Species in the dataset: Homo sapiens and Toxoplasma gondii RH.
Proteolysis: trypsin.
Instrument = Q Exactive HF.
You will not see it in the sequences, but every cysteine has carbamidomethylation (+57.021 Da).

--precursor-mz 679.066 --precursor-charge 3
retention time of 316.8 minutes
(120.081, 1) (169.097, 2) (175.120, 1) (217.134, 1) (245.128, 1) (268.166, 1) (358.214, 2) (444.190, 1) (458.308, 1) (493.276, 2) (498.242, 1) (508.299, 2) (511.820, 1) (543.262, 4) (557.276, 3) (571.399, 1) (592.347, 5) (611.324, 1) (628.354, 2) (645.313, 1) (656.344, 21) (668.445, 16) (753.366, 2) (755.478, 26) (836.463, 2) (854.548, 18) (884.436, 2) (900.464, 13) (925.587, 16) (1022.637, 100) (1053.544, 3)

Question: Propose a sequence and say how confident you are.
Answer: VM[Oxidation]GPAALPFLPAVSPIVLAR
Estimated confidence: high
Runners-up: none in contention

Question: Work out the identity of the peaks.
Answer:
175.120 y_1
458.308 y_4
571.399 y_5
668.445 y_6
755.478 y_7
854.548 y_8
925.587 y_9
1022.637 y_10
511.820 y_10(2+)
543.262 b_6
656.344 b_7
900.464 b_9
592.347 b_7-64
836.463 b_9-64
628.354 a_7
169.097 internal PA
217.134 internal PF-28
245.128 internal PF
268.166 internal PAV
358.214 internal LPF
120.081 imm F

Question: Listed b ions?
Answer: b6, b7 and b9.

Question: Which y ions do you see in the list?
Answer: y1, y4, y5, y6, y7, y8, y9 and y10.